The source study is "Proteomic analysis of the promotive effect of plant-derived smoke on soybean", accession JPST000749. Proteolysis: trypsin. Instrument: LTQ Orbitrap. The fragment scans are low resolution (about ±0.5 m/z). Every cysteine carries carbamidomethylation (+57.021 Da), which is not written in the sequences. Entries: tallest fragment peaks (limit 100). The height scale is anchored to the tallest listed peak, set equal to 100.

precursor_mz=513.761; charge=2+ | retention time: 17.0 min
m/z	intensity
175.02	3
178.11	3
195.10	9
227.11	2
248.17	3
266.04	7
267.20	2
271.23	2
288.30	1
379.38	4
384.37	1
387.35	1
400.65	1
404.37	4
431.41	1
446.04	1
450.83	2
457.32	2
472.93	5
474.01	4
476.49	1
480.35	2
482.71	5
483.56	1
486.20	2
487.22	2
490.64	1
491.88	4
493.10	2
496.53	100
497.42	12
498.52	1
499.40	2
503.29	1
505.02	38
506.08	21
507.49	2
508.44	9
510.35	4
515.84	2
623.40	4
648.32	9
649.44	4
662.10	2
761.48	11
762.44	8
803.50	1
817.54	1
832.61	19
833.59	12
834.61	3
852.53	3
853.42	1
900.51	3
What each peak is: 175.02 is y1 | 195.10 is b2 | 248.17 is b3-H2O | 266.04 is b3 | 379.38 is b4 | 404.37 is y3 | 505.02 is precursor-H2O^2+ | 510.35 is b5 | 623.40 is b6 | 648.32 is y5 | 649.44 is y5 13C | 761.48 is y6 | 832.61 is y7 | 833.59 is y7 13C | 852.53 is b8 | 853.42 is b8 13C
First choice: GHALMLNDR - 50% or GHALMINDR - 50%
I/L variants: identical fragment masses.